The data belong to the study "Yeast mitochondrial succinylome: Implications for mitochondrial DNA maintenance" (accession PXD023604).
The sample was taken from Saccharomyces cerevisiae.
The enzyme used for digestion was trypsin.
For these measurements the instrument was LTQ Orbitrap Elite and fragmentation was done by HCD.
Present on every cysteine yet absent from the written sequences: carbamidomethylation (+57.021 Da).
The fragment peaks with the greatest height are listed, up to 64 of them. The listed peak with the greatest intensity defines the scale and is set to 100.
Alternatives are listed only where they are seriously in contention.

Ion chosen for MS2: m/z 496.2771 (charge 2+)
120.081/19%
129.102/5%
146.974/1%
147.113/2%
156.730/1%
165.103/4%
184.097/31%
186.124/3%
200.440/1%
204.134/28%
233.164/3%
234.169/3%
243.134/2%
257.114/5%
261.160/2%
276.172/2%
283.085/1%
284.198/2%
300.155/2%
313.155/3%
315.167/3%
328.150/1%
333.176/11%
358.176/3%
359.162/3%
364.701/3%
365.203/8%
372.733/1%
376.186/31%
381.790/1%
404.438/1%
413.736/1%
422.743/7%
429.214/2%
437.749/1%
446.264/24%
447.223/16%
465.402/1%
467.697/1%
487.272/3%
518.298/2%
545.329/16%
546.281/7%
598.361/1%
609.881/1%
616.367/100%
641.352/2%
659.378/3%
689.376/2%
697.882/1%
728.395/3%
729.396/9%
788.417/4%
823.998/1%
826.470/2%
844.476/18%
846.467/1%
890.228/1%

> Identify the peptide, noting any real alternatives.
1. FK(+100.02)AVLEGK: 90%

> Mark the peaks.
120.081  imm(F)
129.102  y1-H2O
147.113  y1
186.124  y2-H2O
204.134  y2
243.134  internal LE
284.198  internal AVL
300.155  internal K(+100.02)A
315.167  y3-H2O
333.176  y3
358.176  b2-H2O
359.162  b2-NH3
376.186  b2
413.736  y7-H2O^2
422.743  y7^2
429.214  b3-H2O
446.264  y4
447.223  b3
487.272  parent-H2O^2
545.329  y5
598.361  y6-H2O
616.367  y6
659.378  b5
788.417  b6
826.470  y7-H2O
844.476  y7

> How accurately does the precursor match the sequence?
Against the calculated m/z of 496.2766, the error is +1.1 ppm.

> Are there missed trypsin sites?
Zero.

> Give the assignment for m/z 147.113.
m/z: 147.113 | Ion: y1 | Description: the last residue (K), charge 1+